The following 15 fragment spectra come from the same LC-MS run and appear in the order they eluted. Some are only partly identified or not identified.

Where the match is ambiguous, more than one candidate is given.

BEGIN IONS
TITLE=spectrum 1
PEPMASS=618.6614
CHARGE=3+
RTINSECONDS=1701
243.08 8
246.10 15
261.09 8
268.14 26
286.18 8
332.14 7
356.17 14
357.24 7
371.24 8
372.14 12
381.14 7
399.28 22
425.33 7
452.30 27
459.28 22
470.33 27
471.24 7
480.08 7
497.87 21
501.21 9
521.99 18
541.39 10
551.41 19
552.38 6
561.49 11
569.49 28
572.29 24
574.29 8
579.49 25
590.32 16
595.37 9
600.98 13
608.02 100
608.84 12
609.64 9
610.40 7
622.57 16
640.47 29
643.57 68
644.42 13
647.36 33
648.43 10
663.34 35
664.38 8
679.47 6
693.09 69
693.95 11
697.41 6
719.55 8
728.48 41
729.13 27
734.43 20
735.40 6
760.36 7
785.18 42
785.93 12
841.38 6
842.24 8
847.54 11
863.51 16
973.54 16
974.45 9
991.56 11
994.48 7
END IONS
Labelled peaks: 608.02: y12++ | 693.09: y14++ | 643.57: y13++ | 785.18: y16++ | 728.48: y15++ | 640.47: b7 | 569.49: b6 | 470.33: b5 | 452.30: b5-H2O | 579.49: y11++ | 399.28: b4 | 734.43: y6 | 551.41: b6-H2O | 521.99: y10++ | 541.39: a6 | 574.29: y5 | 719.55: y15-H2O++ | 471.24: b5 M+1 | 841.38: y17++ | 697.41: b8 | 735.40: y6 M+1 | 552.38: b6-H2O M+1 | 679.47: b8-H2O
Top candidate: ATILAVAGN[+0.9840]GGHGC[+57.0215]ASIKR
Estimated confidence: 0.90
Close rivals: none

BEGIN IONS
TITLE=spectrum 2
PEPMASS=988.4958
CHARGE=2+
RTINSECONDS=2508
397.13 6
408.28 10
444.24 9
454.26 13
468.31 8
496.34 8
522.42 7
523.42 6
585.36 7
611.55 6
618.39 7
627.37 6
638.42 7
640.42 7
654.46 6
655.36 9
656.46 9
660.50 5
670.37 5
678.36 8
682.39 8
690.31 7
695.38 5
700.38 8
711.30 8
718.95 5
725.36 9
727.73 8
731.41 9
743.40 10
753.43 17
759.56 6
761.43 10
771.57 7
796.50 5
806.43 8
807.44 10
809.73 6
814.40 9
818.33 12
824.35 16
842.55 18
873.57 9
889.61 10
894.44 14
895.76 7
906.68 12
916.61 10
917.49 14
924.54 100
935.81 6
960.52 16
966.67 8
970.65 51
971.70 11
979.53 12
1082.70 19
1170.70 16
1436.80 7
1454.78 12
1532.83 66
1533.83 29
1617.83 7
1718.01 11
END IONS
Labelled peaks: 1532.83: y13 | 1533.83: y13 M+1 | 1082.70: y9 | 1170.70: b11 | 894.44: b9 | 979.53: p-H2O++ | 1454.78: b14 | 1718.01: y15-NH3 | 761.43: b8-H2O | 444.24: b5 | 678.36: b7 | 806.43: y7 | 1436.80: b14-H2O | 522.42: y4 | 1617.83: b15 | 935.81: y8 | 660.50: b7-H2O
Top candidate: PGSTTPHTDFEGQVYVLK
Estimated confidence: 0.90
Close rivals: none

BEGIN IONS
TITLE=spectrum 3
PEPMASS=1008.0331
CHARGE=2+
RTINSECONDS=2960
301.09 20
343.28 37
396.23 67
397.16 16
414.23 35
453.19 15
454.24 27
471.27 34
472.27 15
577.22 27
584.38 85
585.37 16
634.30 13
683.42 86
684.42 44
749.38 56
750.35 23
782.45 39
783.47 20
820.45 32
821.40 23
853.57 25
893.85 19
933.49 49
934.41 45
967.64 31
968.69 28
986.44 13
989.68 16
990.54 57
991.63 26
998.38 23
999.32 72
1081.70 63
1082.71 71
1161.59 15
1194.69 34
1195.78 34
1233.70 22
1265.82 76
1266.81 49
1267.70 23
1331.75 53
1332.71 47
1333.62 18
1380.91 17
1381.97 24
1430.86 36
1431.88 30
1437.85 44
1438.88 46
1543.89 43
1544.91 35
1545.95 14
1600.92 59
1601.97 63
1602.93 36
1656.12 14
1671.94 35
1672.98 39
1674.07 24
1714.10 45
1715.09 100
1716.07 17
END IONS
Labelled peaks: 683.42: y6 | 584.38: y5 | 1265.82: y12 | 396.23: b3-H2O | 1601.97: y15 M+1 | 1081.70: y10 | 1600.92: y15 | 749.38: b6 | 1331.75: b12 | 933.49: b8 | 1266.81: y12 M+1 | 1332.71: b12 M+1 | 1438.88: y14 M+1 | 1714.10: y16 | 684.42: y6 M+1 | 1437.85: y14 | 1543.89: b14 | 1672.98: b15 M+1 | 782.45: y7 | 343.28: y3 | 1430.86: b13 | 414.23: b3 | 1671.94: b15 | 1544.91: b14 M+1 | 1194.69: y11 | 471.27: y4 | 820.45: b7 | 967.64: y9 | 1431.88: b13 M+1 | 454.24: y4-NH3 | 577.22: b4 | 853.57: y8 | 998.38: p-H2O++ | 750.35: b6 M+1 | 301.09: b2 | 783.47: y7 M+1 | 1380.91: y13 | 397.16: b3-H2O M+1 | 585.37: y5 M+1 | 1161.59: b10 | 472.27: y4 M+1 | 634.30: b5
Top candidate: HYLYGDAINNAVVIQPAR selected as M+1
Estimated confidence: 0.99
Close rivals: none

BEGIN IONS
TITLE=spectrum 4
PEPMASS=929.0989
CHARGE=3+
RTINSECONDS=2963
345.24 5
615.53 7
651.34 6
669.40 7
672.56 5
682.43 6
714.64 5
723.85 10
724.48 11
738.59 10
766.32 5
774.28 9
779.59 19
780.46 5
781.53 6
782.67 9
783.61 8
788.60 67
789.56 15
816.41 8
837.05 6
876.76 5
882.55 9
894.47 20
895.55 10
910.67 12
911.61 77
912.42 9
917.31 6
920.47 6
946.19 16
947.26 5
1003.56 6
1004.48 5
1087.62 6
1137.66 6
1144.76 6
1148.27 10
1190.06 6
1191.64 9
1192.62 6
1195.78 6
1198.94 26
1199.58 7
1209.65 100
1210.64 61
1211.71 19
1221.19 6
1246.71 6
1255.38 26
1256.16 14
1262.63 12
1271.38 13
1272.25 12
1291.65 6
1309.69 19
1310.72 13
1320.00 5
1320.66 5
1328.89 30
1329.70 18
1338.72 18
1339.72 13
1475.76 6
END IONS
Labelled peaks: 1209.65: y10 | 788.60: b14++ | 1210.64: y10 M+1 | 1328.89: y23++ | 1255.38: y22++ | 1198.94: y21++ | 894.47: b8 | 1309.69: b12 | 779.59: b14-H2O++ or b7 | 1338.72: y11 | 946.19: y16++ | 1339.72: y11 M+1 | 1271.38: b22++ | 1310.72: b12 M+1 | 738.59: y12++ | 895.55: b8 M+1 | 723.85: b13++ | 1148.27: y20++ | 882.55: y7 | 774.28: y13++ | 1191.64: y10-H2O | 1003.56: y17++ | 1475.76: y12 | 1137.66: b10 | 781.53: y6 | 1291.65: b12-H2O | 345.24: y3 | 1320.66: y11-H2O
Top candidate: KFLTSSDDGWTAHEPTETYSWTPK selected as M+1
Estimated confidence: 0.99
Close rivals: none

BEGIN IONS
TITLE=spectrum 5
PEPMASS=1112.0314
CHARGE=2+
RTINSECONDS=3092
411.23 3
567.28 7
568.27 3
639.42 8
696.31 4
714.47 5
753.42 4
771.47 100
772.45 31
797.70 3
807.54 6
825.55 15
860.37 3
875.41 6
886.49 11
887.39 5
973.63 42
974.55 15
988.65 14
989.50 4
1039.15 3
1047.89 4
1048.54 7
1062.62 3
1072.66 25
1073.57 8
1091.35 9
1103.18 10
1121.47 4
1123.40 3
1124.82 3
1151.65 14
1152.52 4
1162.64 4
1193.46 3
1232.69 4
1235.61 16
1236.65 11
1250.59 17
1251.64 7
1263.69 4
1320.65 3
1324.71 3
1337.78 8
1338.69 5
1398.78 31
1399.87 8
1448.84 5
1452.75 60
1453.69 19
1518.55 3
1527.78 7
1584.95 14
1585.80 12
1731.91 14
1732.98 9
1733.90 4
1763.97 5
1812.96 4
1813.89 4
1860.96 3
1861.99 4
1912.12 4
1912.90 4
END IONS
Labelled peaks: 771.47: y7 | 1452.75: b12 | 973.63: y9 | 772.45: y7 M+1 | 1398.78: y12 | 1072.66: y10 | 1453.69: b12 M+1 | 1250.59: b10 | 1235.61: y11 | 825.55: b7 | 974.55: y9 M+1 | 1584.95: y14 | 1151.65: b9 | 1731.91: y15 | 988.65: b8 | 1585.80: y14 M+1 | 886.49: y8 | 1236.65: y11 M+1 | 1103.18: p-H2O++ | 1732.98: y15 M+1 | 1337.78: b11 | 1399.87: y12 M+1 | 1073.57: y10 M+1 | 639.42: b5 | 1527.78: y13 | 1251.64: b10 M+1 | 807.54: b7-H2O | 714.47: y6 | 887.39: y8 M+1 | 1338.69: b11 M+1 | 696.31: b6 | 989.50: b8 M+1 | 1152.52: b9 M+1 | 1861.99: y16 M+1 | 1813.89: b16 M+1 | 1812.96: b16 | 1232.69: b10-H2O | 753.42: y7-H2O | 1912.12: b17 | 411.23: y3 | 1320.65: b11-NH3 | 1860.96: y16
Top candidate: KYAEFGEYYVSN[+0.9840]GFGVVHR
Estimated confidence: 0.99
Close rivals: none

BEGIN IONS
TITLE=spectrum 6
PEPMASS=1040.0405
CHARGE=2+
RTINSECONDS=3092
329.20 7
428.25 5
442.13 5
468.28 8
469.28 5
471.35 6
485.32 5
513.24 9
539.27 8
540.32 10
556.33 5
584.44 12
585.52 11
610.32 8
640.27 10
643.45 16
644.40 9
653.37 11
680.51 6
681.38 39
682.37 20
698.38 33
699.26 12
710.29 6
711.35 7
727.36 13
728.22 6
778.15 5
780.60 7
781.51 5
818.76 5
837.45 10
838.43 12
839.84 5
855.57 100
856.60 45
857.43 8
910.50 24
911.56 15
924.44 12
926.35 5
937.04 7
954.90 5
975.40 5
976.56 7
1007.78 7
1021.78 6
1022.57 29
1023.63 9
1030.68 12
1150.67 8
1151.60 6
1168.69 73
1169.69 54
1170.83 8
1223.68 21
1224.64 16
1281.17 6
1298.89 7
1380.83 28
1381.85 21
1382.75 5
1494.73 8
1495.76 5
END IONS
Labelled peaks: 855.57: y7 | 1168.69: y10 | 1169.69: y10 M+1 | 856.60: y7 M+1 | 681.38: b7-NH3 | 698.38: b7 | 1380.83: y12 | 910.50: b9 | 1223.68: b12 | 1381.85: y12 M+1 | 682.37: b7-NH3 M+1 | 643.45: y5 | 1224.64: b12 M+1 | 911.56: b9 M+1 | 1030.68: p-H2O++ | 584.44: b6 | 699.26: b7 M+1 | 837.45: y7-H2O | 513.24: b5 | 644.40: y5 M+1 | 1494.73: y13 | 1150.67: y10-H2O | 680.51: b7-H2O | 485.32: a5 | 1495.76: y13 M+1 | 556.33: a6
Top candidate: LAWAAANPDPTDPDRNLLK selected as M+1
Estimated confidence: 0.90
Close rivals: none

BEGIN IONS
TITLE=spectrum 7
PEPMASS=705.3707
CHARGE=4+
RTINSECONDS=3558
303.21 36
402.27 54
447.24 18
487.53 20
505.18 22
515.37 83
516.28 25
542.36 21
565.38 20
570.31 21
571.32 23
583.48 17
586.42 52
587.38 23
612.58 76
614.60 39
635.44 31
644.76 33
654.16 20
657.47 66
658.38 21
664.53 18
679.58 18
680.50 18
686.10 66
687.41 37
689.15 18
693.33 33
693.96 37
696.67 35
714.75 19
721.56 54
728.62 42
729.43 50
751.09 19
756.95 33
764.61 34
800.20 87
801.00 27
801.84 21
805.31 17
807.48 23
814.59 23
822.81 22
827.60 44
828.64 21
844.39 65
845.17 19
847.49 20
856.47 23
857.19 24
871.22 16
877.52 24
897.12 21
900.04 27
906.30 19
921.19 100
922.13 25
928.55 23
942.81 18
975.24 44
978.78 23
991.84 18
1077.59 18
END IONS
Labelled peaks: 515.37: y9++ | 612.58: y11++ | 721.56: y13++ | 756.95: y14++ | 814.59: y15++ | 928.55: y17++ | 505.18: y14+++ | 689.15: b13++ | 1077.59: b10 | 871.22: y16++
Top candidate: AGAQWLHVVDLDAAFGHGANTEIIRR selected as M+1
Estimated confidence: 0.90
Close rivals: none

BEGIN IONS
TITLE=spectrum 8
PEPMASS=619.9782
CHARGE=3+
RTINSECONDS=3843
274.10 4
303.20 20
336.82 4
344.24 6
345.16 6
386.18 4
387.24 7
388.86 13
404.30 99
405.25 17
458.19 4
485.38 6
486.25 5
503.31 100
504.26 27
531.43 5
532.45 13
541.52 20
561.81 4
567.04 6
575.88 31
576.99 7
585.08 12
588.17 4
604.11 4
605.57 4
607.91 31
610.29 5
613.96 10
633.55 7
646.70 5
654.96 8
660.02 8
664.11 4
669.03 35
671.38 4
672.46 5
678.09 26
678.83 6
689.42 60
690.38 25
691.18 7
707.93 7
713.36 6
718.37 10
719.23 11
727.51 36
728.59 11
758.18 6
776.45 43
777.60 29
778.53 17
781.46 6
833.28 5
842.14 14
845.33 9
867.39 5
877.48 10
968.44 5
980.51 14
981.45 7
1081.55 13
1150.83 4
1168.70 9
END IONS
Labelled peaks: 503.31: y4 | 404.30: y3 | 689.42: y5 | 776.45: y6 | 727.51: b13++ | 669.03: b12-H2O++ | 575.88: b11-H2O++ | 504.26: y4 M+1 | 678.09: b12++ | 690.38: y5 M+1 | 541.52: b10++ | 303.20: y2 | 405.25: y3 M+1 | 842.14: b15++ | 980.51: b9 | 1081.55: b10 | 532.45: b10-H2O++ | 388.86: y6++ | 585.08: b11++ | 718.37: b13-H2O++ | 877.48: y7 | 613.96: p-H2O+++ | 1168.70: b11 | 981.45: b9 M+1 | 867.39: b8 | 672.46: y5-NH3 | 386.18: y3-H2O | 671.38: y5-H2O
Top candidate: DLASHDIDLTSWVTQR selected as M+1
Estimated confidence: 0.99
Close rivals: none

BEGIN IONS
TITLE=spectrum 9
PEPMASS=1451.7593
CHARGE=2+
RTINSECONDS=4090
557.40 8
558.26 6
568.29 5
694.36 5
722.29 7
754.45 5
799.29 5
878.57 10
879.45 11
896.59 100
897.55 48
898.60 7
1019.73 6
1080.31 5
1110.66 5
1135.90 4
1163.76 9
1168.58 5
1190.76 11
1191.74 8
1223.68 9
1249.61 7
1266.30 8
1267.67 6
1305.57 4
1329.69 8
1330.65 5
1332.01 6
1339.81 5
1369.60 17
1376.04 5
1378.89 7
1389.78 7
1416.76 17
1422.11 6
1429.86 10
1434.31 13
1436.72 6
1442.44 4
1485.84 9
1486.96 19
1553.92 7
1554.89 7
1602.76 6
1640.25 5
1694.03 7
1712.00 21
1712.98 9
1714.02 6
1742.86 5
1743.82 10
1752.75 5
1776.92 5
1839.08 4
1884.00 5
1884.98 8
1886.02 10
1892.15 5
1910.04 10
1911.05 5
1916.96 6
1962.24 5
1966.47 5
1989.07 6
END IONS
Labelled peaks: 896.59: y8 | 897.55: y8 M+1 | 1712.00: y15 | 1416.76: b12 | 1190.76: b10 | 879.45: y8-NH3 | 878.57: a8 or y8-H2O | 1712.98: y15 M+1 | 1223.68: y11 | 1485.84: y13 | 1191.74: b10 M+1 | 1266.30: y22++ | 1694.03: y15-H2O | 722.29: b6 | 1989.07: b17-NH3 | 568.29: y4 | 1442.44: p-H2O++
Top candidate: IAWTSYLAQRPEVYVLDLASGQQHR selected as M+1
Estimated confidence: 0.90
Close rivals: none

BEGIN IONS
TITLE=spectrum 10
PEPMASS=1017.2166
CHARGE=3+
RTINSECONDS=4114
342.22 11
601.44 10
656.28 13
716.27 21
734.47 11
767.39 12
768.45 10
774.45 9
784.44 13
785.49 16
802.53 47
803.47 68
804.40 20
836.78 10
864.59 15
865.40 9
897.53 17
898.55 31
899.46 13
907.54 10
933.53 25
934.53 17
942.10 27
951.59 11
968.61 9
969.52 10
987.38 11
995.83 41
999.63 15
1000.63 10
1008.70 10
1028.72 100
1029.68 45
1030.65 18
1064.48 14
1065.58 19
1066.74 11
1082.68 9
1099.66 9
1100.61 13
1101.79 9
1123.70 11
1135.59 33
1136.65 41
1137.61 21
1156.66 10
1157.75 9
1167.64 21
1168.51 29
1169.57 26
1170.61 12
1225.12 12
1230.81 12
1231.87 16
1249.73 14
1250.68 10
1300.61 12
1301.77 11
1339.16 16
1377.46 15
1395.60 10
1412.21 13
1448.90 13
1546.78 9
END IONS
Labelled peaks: 1028.72: y9 | 803.47: y7 | 1029.68: y9 M+1 | 898.55: b9-H2O | 1167.64: y21++ | 716.27: b7 | 804.40: y7 M+1 | 1339.16: b25++ | 785.49: y7-H2O or b8-H2O | 899.46: b9-H2O M+1 | 1412.21: y26++ | 1225.12: y22++ | 342.22: b3 | 987.38: b10 | 1123.70: b21++ or y20++ | 1156.66: y10 | 969.52: b10-H2O | 601.44: b6 | 1395.60: b26++ | 836.78: y15++ | 1157.75: y10 M+1
Top candidate: LIDMGADSIAFKDM[+15.9949]AALLKPQPAFDIIK selected as M+1
Estimated confidence: 0.70
Close rivals: LIDMGADSIAFKDM[+15.9949]AALLKPQ[+0.9840]PAFDIIK, probability 0.20
The 1 Da shift has two readings: isotope or deamidation.

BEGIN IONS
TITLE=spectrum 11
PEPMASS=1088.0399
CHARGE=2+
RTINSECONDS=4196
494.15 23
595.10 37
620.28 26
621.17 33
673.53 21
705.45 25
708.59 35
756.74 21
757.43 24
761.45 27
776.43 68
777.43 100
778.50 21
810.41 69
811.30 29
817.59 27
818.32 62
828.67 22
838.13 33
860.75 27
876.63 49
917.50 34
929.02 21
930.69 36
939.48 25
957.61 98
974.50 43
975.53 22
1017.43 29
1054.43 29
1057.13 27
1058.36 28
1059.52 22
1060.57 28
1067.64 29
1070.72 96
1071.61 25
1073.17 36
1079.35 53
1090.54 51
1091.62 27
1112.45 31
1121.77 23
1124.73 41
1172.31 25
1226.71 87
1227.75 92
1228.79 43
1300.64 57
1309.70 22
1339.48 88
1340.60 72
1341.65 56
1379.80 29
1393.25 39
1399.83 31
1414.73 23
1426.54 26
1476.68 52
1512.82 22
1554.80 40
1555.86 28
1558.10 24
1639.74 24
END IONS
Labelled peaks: 1226.71: y11 | 776.43: y7 | 974.50: y9 | 1554.80: b15 | 1555.86: b15 M+1 | 620.28: y5 | 975.53: y9 M+1 | 756.74: y14++
Top candidate: ATFDVETALHDVVGVC[+57.0215]DAVR selected as M+1
Estimated confidence: 0.60
Close rivals: none

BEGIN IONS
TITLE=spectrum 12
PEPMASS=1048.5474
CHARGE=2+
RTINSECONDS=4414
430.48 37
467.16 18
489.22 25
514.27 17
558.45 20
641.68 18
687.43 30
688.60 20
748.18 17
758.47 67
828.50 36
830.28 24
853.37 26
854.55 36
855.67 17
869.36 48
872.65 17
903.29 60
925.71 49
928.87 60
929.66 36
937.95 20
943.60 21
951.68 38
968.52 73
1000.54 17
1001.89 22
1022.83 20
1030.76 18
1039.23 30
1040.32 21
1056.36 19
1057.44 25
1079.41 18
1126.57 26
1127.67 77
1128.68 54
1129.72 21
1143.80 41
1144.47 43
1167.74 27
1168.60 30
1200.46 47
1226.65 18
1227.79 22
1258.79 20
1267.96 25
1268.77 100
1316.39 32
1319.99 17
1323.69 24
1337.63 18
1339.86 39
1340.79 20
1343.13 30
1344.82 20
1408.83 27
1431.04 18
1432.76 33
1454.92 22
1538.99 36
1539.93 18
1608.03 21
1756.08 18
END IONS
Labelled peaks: 1127.67: y11 | 968.52: b9 | 758.47: y7 | 928.87: y9 | 1128.68: y11 M+1 | 869.36: b8 | 1339.86: y13 | 430.48: y4 | 1538.99: y15 | 687.43: y6 | 1039.23: p-H2O++ | 1167.74: b11 | 1408.83: b14 | 1340.79: y13 M+1 | 558.45: y5 | 1539.93: y15 M+1 | 1337.63: b13 | 1226.65: y12
Top candidate: NPETDAQLVAQGIAEQLAAR selected as M+1
Estimated confidence: 0.99
Close rivals: none

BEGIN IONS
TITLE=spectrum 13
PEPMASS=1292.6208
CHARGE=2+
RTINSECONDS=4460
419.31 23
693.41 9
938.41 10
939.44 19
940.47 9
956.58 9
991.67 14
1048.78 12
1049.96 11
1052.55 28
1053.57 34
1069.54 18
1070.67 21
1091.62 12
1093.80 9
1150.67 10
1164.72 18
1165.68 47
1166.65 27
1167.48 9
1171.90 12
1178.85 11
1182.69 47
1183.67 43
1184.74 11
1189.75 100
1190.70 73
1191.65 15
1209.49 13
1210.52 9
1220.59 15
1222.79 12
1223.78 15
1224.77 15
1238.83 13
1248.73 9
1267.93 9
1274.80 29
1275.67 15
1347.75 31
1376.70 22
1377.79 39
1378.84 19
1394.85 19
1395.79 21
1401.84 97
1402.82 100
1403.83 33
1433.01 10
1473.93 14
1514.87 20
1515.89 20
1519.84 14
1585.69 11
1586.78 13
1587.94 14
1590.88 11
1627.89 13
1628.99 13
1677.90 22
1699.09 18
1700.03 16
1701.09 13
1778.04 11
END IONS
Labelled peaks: 1402.82: y12 M+1 | 1189.75: y10 | 1401.84: y12 | 1190.70: y10 M+1 | 1182.69: b10 | 1165.68: b10-NH3 | 1183.67: b10 M+1 | 1052.55: b9-NH3 | 1166.65: b10-NH3 M+1 | 419.31: y3 | 1376.70: b12-H2O | 1395.79: b12 M+1 | 1514.87: y13 | 1515.89: y13 M+1 | 939.44: b8-NH3 | 1394.85: b12 | 1069.54: b9 | 1164.72: b10-H2O | 1627.89: y14 | 1628.99: y14 M+1 | 1171.90: y20++ | 938.41: b8-H2O | 940.47: b8-NH3 M+1 | 693.41: b6-NH3 | 956.58: b8
Top candidate: QIHESDMDLLPDPSTAWIDPFR selected as M+1
Estimated confidence: 0.90
Close rivals: none

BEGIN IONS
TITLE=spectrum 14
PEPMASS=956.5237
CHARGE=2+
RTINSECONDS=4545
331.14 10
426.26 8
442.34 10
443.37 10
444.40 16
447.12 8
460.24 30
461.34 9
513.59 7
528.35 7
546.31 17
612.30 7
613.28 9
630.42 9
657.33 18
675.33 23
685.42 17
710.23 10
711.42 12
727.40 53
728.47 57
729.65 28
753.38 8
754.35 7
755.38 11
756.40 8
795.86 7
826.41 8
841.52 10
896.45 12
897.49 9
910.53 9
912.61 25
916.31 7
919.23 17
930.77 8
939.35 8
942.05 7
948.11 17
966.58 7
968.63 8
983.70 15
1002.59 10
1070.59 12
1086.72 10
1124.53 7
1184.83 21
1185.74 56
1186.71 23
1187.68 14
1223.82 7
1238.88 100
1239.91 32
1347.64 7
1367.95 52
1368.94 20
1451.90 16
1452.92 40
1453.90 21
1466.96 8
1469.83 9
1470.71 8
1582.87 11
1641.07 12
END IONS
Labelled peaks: 727.40: b7 | 1452.92: y14-NH3 | 460.24: y4 | 1184.83: y11 | 1453.90: y14-NH3 M+1 | 1451.90: b14 | 710.23: b7-NH3 | 442.34: b4 | 331.14: y3 | 1469.83: y14 | 461.34: y4 M+1 | 968.63: y9-H2O or a10 | 826.41: b8 | 1470.71: y14 M+1 | 1124.53: b11 | 1223.82: b12 | 612.30: b6 | 513.59: a5
Top candidate: RDVAVADVVAQVLDEVRG selected as M+1
Estimated confidence: 0.99
Close rivals: none

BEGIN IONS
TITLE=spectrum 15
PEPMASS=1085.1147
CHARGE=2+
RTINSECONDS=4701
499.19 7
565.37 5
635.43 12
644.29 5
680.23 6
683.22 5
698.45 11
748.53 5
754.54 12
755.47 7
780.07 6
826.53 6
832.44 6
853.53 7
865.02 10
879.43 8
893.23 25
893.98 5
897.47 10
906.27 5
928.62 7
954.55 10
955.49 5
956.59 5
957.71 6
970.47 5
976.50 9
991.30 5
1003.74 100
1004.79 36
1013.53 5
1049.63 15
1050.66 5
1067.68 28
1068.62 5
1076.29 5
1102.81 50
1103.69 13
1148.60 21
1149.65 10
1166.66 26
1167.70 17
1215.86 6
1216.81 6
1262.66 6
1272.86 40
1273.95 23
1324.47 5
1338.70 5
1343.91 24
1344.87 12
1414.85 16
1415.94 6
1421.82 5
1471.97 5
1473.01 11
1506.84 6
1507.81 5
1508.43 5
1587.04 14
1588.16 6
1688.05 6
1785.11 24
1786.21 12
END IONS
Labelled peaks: 1003.74: y9 | 1102.81: y10 | 1272.86: y12 | 1004.79: y9 M+1 | 1067.68: b12 | 1166.66: b13 | 893.23: y18++ | 1343.91: y13 | 1785.11: y18 | 1273.95: y12 M+1 | 1148.60: b13-H2O | 1167.70: b13 M+1 | 1414.85: y14 | 1049.63: b12-H2O | 1587.04: y16 | 1103.69: y10 M+1 | 1344.87: y13 M+1 | 635.43: y5 | 1786.21: y18 M+1 | 698.45: b7 | 897.47: b10 | 954.55: b11 | 1149.65: b13-H2O M+1 | 879.43: b10-H2O | 928.62: y19++ | 755.47: b8 | 1688.05: y17 | 1215.86: y11 | 826.53: b9 | 1415.94: y14 M+1 | 1588.16: y16 M+1 | 1068.62: b12 M+1 | 565.37: b6-H2O | 955.49: b11 M+1 | 1471.97: y15 | 748.53: y6 | 1076.29: p-H2O++ | 1421.82: b16
Top candidate: LVTAPTN[+0.9840]GAAGIVPSALEFVLK
Estimated confidence: 0.98
Close rivals: none

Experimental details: Source organism: Cutibacterium granulosum DSM 20700. Peptides were generated by digestion with trypsin. Acquired on Orbitrap Fusion Lumos with CID. Low-resolution MS/MS; allow 0.5 m/z on fragment masses.